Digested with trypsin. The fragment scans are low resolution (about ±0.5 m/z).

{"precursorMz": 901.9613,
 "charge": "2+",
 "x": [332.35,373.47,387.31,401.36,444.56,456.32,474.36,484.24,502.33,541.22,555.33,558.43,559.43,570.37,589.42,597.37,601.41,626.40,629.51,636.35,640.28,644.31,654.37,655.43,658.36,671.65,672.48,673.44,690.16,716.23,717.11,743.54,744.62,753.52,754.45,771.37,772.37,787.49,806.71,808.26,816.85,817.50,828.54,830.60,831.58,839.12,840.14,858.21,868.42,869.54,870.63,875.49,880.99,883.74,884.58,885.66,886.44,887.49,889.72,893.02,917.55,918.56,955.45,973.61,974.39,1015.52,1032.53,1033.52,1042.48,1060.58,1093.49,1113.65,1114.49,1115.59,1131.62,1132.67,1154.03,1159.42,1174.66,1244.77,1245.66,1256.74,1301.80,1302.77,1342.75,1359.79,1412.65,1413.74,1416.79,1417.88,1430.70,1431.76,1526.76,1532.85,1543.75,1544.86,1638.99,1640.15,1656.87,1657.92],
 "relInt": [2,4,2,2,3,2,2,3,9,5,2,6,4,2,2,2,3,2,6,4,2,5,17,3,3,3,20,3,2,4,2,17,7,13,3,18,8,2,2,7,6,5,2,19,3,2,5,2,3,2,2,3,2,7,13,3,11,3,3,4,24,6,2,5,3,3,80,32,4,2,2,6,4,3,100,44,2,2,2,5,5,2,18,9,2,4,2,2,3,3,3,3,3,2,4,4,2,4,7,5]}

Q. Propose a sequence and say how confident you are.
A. GITDDGIVDSSNANALIK - 99%

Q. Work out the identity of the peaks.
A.
y3	373.47
b4	387.31
a5	474.36
b5-H2O	484.24
b5	502.33
b6-H2O	541.22
y5	558.43
y6	629.51
a7	644.31
b7-H2O	654.37
b7-H2O 13C	655.43
b7	672.48
b7 13C	673.44
y7	743.54
y7 13C	744.62
b8-H2O	753.52
b8	771.37
b8 13C	772.37
y8	830.60
y8 13C	831.58
b9-H2O	868.42
b9	886.44
b9 13C	887.49
parent-H2O 2+	893.02
y9	917.55
y9 13C	918.56
b10-H2O	955.45
b10	973.61
y10	1032.53
y10 13C	1033.52
b11-H2O	1042.48
b11	1060.58
y11-H2O	1113.65
y11-H2O 13C	1114.49
y11	1131.62
y11 13C	1132.67
b12	1174.66
y12	1244.77
b13	1245.66
y13	1301.80
y13 13C	1302.77
b14	1359.79
b15-H2O	1412.65
b15-NH3	1413.74
y14	1416.79
b15	1430.70
b15 13C	1431.76
b16-NH3	1526.76
b16	1543.75
b16 13C	1544.86
b17	1656.87
b17 13C	1657.92

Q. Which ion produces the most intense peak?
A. m/z 1131.62 is labelled y11, which refers to the last 11 residues (VDSSNANALIK), charge 1+.

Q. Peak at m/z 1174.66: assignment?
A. The signal at m/z 1174.66 corresponds to b12, namely the first 12 residues (GITDDGIVDSSN), charge 1+.